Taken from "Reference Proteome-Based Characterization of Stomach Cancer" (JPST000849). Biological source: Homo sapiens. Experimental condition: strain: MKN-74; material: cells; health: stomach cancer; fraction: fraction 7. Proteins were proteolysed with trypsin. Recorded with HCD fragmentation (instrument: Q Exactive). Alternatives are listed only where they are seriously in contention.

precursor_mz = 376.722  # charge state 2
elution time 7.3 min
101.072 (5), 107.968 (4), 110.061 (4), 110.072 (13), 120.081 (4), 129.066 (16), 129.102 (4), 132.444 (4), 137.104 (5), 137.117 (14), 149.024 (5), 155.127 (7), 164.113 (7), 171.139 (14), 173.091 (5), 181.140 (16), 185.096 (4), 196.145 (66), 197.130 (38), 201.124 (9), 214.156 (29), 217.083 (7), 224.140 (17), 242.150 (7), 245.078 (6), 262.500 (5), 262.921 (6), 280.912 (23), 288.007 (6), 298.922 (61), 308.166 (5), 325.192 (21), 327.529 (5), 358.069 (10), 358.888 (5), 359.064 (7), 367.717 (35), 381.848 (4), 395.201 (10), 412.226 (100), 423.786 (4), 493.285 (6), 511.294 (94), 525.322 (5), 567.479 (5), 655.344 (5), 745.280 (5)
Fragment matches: 181.140: y1 +R[Label:13C(6)] | 325.192: y3 +GS | 412.226: y4 +S | 511.294: y5 +V | 242.150: b2 +QI | 164.113: y1-NH3 | 308.166: y3-NH3 | 395.201: y4-NH3 | 493.285: y5-H2O | 224.140: b2-H2O | 101.072: a1 | 214.156: a2 | 367.717: precursor-H2O++
Leading candidate: QIVSGSR[Label:13C(6)]
Posterior probability: 50%
Alternative assignments: QLVSGSR[Label:13C(6)] [50%]
The I/L forms fit the peaks equally well.